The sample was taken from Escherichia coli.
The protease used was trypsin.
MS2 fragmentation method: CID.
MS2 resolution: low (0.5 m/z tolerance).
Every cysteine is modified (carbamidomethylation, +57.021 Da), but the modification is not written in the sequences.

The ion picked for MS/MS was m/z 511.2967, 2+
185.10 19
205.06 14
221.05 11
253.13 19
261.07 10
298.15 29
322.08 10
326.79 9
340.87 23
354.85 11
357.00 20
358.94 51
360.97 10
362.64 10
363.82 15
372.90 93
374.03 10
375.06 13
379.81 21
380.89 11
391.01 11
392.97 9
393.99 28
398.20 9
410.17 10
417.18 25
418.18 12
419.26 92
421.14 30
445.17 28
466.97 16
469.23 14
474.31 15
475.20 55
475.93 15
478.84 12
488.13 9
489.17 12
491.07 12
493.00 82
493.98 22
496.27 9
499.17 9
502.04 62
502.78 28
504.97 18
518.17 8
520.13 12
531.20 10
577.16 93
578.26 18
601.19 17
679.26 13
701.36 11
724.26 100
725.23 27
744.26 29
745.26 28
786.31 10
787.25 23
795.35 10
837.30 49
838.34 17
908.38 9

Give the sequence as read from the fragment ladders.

The precursor ion (m/z 511.2967, charge 2+) has a neutral mass of 1020.579 Da.

y ladder, starting at 19.018 for water plus a proton, read from the C-terminus:
y2 322.08: +303.06 = a mass that would fit F + R, or M(+15.99) + R
y3 421.14: +99.06 = V
y4 520.13: +98.99 = V
y5 577.16: +57.03 = G
y6 724.26: +147.10 = F
y7 837.30: +113.04 = L/I
y8 908.38: +71.08 = A
How far from the last y ion to MH+? 113.21 = L/I

Here is the b series, read from the N-terminus and starting from a proton (1.007):
b2 185.10: +184.09 = a mass that would fit A + L/I, or P + S
b3 298.15: +113.05 = L/I
b4 445.17: +147.02 = F
b ion 601.19: +156.02 = a mass that would fit R, or G + V
From the last b ion up to MH+ less water: 402.39 = an unread stretch

These steps get as far as LALFGVV(303.06 Da), leaving the gaps open. I and L are not distinguished.

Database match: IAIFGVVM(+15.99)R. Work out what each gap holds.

303.06: M(+15.99)R, 303.137 by calculation
The whole peptide comes to 1020.579 Da, against 1020.579 measured.

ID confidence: secure
Matched peaks: [(724.26, "y6"), (577.16, "y5"), (419.26, "y7^2"), (837.30, "y7"), (421.14, "y3"), (298.15, "b3"), (445.17, "b4"), (725.23, "y6 13C"), (185.10, "b2"), (578.26, "y5 13C"), (601.19, "b6"), (838.34, "y7 13C"), (520.13, "y4"), (362.64, "y6^2"), (322.08, "y2"), (908.38, "y8")]